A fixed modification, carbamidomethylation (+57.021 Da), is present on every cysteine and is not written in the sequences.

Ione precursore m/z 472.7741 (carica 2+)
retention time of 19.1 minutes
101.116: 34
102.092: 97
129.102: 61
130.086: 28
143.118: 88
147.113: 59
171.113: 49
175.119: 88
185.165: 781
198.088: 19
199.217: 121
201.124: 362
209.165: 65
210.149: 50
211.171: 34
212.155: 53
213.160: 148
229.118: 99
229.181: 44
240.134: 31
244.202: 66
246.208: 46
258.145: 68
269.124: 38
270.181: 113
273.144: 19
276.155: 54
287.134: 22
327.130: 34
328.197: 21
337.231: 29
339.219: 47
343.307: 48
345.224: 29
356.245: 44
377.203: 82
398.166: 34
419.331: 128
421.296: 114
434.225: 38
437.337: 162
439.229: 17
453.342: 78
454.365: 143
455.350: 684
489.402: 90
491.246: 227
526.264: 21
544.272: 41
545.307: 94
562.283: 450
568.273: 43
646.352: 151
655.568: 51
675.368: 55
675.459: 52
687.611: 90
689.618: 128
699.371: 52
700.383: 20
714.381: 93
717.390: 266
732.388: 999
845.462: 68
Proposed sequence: VIGIAGGTEK
Confidence: confident
Also possible: n/a
Formula: C41H73N11O14
Error: -0.2 ppm
Bonds covered: 8 of 9
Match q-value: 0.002
Measured neutral mass: 943.534 Da
Fragment annotation:
y8 732.388
a2 185.165
y6 562.283
y5 491.246
b2 213.160
b3 270.181
y8-H2O 714.381
IG-CO internal 143.118
y3 377.203
y2-H2O 258.145
y1-H2O 129.102
y1 147.113
y7 675.368
y2 276.155
IG internal 171.113
y6-H2O 544.272
y4 434.225
y1-NH3 130.086
AGGT internal 287.134

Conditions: The material is from Acanthamoeba castellanii str. Neff. Cysts bead-beaten, cyst walls purified on Percoll gradient and membrane filtration, reduced, alkylated, trypsin or chymotrypsin digestion; C18 nanoUPLC, 2-40% ACN gradient 40 or 90 min, Q Exactive or Q Exactive HF, data-dependent. Experimental condition: strain: Neff; material: purified mature cyst walls. Digest: trypsin.